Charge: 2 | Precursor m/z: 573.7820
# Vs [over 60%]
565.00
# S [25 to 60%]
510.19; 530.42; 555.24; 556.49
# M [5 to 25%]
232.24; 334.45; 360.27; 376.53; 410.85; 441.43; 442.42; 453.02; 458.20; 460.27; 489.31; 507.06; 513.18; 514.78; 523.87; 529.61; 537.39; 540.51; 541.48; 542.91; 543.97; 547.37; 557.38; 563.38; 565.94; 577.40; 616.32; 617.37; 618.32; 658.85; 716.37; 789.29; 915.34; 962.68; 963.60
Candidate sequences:
1) AIDMVQEQGR (confidence 99%)
Mods: none | Elemental formula: C46H79N15O17S | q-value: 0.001 | Protein's organism: Butyrivibrio fibrisolvens | Residues whose order the peaks leave open: A1-M4, G9-R10
Explained peaks:
  232.24 y2
  360.27 y3
  489.31 y4
  530.42 b5
  565.00 p-H2O²⁺
  617.37 y5
  716.37 y6
  915.34 b8

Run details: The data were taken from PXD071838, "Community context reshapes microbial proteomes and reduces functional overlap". Digestion: trypsin. Fragmentation: CID. Fragments were measured at unit resolution, so match them within 0.5 m/z.